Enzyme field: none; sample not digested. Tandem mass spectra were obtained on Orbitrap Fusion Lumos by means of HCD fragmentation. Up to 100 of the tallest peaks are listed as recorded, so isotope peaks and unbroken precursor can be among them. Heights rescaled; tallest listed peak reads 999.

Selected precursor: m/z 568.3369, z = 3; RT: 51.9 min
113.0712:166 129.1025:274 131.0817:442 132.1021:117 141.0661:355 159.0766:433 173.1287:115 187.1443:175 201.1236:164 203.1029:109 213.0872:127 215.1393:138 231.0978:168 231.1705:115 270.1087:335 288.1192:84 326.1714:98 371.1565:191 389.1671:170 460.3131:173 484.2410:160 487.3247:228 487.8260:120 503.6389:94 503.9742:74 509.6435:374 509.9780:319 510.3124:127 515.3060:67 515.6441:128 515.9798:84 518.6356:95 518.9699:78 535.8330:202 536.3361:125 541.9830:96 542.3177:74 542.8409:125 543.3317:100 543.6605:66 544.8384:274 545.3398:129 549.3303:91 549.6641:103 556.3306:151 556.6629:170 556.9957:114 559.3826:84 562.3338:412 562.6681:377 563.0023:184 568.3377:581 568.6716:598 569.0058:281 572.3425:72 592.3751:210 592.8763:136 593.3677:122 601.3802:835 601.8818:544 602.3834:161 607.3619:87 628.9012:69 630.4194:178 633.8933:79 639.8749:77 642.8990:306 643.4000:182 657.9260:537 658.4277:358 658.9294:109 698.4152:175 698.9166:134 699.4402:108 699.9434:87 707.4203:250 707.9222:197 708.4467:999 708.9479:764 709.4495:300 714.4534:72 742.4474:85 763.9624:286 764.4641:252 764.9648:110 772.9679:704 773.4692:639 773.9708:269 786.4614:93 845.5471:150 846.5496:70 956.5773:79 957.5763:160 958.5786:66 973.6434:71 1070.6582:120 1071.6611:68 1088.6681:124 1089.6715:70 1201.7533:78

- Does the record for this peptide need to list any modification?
  Negative.

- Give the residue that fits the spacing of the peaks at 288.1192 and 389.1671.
  A difference of 101.0479 is observed; it matches threonine (T), residue mass 101.0477.

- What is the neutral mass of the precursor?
  1701.989 Da, calculated as (m/z − 1.00728) × 3.

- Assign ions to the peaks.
  * 132.10 = y1
* 231.17 = y2
* 460.31 = y4
* 559.38 = y5
* 630.42 = y6
* 845.55 = y8
* 973.64 = y9
* 487.32 = y9²⁺
* 1088.67 = y10
* 544.84 = y10²⁺
* 1201.75 = y11
* 601.38 = y11²⁺
* 657.93 = y12²⁺
* 708.45 = y13²⁺
* 772.97 = y14²⁺
* 515.64 = y14³⁺
* 549.33 = y15³⁺
* 159.08 = b2
* 288.12 = b3
* 389.17 = b4
* 786.46 = b15²⁺
* 1070.66 = y10-H2O
* 535.83 = y10-H2O²⁺
* 592.38 = y11-H2O²⁺
* 699.44 = y13-H2O²⁺
* 763.96 = y14-H2O²⁺
* 141.07 = b2-H2O
* 270.11 = b3-H2O
* 371.16 = b4-H2O
* 484.24 = b5-H2O
* 131.08 = a2
* 562.33 = precursor-H2O³⁺
* 568.34 = precursor³⁺
* 173.13 = internal-TV-CO
* 187.14 = internal-TI-CO
* 201.12 = internal-TV
* 203.10 = internal-TE-CO
* 213.09 = internal-TE-H2O
* 215.14 = internal-TI
* 231.10 = internal-TE
* 487.83 = y9²⁺ M+1
* 515.98 = y14³⁺ M+1
* 536.34 = y10-H2O²⁺ M+1
* 545.34 = y10²⁺ M+1
* 549.66 = y15³⁺ M+1
* 562.67 = precursor-H2O³⁺ M+1
* 563.00 = precursor-H2O³⁺ M+2
* 568.67 = precursor³⁺ M+1
* 569.01 = precursor³⁺ M+2
* 592.88 = y11-H2O²⁺ M+1
* 601.88 = y11²⁺ M+1
* 602.38 = y11²⁺ M+2
* 658.43 = y12²⁺ M+1
* 658.93 = y12²⁺ M+2
* 699.94 = y13-H2O²⁺ M+1
* 708.95 = y13²⁺ M+1
* 709.45 = y13²⁺ M+2
* 764.46 = y14-H2O²⁺ M+1
* 764.96 = y14-H2O²⁺ M+2
* 773.47 = y14²⁺ M+1
* 773.97 = y14²⁺ M+2
* 846.55 = y8 M+1
* 1071.66 = y10-H2O M+1
* 1089.67 = y10 M+1

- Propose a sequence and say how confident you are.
  GTETIIDKSKAVKTVL (0.99)